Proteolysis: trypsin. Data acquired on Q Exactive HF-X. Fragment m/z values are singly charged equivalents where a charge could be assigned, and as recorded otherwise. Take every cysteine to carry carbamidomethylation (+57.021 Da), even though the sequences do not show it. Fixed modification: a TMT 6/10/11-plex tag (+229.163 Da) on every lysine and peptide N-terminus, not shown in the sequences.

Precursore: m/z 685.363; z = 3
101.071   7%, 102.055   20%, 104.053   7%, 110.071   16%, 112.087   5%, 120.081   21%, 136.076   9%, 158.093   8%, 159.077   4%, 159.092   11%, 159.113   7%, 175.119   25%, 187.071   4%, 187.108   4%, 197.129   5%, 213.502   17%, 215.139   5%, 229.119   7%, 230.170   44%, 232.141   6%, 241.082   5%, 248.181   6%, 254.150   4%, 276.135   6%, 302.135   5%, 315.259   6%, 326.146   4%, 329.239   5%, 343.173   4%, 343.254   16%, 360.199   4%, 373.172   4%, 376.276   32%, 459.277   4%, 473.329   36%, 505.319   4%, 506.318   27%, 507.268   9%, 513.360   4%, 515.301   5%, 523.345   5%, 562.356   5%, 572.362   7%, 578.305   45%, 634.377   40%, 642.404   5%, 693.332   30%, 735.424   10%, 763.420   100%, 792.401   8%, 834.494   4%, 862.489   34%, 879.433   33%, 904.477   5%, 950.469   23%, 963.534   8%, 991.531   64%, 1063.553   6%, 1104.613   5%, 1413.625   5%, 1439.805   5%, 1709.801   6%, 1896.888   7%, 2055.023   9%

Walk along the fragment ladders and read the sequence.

The precursor at m/z 685.363, charge 3+, has a neutral mass of 2053.067 Da.

y series, C-terminal end first, starting from the mass of water plus a proton (19.018):
y1 175.119: +156.101 = R
y2 232.141: +57.022 = G
y3 360.199: +128.058 = Q
y4 507.268: +147.069 = F
y5 578.305: +71.037 = A
y6 693.332: +115.027 = D
y7 792.401: +99.069 = V
y8 879.433: +87.032 = S
y9 950.469: +71.036 = A
y10 1063.553: +113.084 = L/I
Remaining mass between the last y ion and MH+: 990.52 = a gap of unknown composition

b series from the N-terminal end, starting value H+ (1.007):
b1 343.254: +342.247 = L/I with the terminal +229.16
b2 506.318: +163.064 = Y
b3 634.377: +128.059 = Q
b4 763.420: +129.043 = E
b5 862.489: +99.069 = V
b6 991.531: +129.042 = E
b7 1104.613: +113.082 = L/I

The peptide LYQEVEIASVDAFQGR is the match, with a theoretical mass of 2053.068 Da. These steps cannot tell L from I.

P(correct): 0.99
Labelled peaks: 175.119 y1, 232.141 y2, 360.199 y3, 507.268 y4, 578.305 y5, 693.332 y6, 792.401 y7, 879.433 y8, 950.469 y9, 1063.553 y10, 343.254 b1, 506.318 b2, 634.377 b3, 763.420 b4, 862.489 b5, 991.531 b6, 1104.613 b7, 158.093 y1-17, 343.173 y3-17, 315.259 a1, 735.424 a4, 834.494 a5, 963.534 a6, 159.077 internal AS, 159.113 internal SV-28, 187.071 internal DA, 187.108 internal SV, 229.119 internal EV, 276.135 internal FQ, 302.135 internal SVD, 373.172 internal ASVD, 101.071 immonium Q, 102.055 immonium E, 112.087 immonium R-17, 120.081 immonium F, 136.076 immonium Y, 230.170 whole tag